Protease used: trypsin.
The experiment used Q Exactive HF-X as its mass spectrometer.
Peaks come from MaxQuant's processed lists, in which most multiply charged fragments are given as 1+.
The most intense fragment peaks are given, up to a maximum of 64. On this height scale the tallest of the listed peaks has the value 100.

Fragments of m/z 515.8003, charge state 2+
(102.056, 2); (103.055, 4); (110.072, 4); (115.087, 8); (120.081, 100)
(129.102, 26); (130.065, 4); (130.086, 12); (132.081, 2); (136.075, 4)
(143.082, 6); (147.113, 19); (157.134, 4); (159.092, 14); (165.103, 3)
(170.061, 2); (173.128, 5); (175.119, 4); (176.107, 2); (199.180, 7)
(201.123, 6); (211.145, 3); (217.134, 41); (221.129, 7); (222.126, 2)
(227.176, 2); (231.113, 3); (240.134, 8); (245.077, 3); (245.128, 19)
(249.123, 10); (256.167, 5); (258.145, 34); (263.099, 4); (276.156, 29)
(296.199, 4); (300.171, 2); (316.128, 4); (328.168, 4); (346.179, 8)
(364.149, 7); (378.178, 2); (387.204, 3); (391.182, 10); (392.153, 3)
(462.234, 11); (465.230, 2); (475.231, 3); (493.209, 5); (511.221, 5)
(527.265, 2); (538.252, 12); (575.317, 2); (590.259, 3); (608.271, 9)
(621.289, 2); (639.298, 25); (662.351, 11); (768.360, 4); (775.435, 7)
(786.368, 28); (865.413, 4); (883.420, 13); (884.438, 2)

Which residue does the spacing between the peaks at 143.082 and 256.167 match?
A residue mass of 113.084, that of leucine or isoleucine (L/I), matches the observed gap of 113.085.

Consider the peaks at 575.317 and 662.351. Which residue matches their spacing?
Measured gap 87.034 versus residue mass 87.032: a match to serine (S).

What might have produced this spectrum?
AAIISIWEK - very strong

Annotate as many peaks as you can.
- 102.056: imm(E)
- 115.087: a2
- 129.102: y1-H2O
- 130.086: y1-NH3
- 143.082: b2
- 147.113: y1
- 159.092: imm(W)
- 256.167: b3
- 258.145: y2-H2O
- 276.156: y2
- 387.204: internal SIW
- 462.234: y3
- 575.317: y4
- 662.351: y5
- 775.435: y6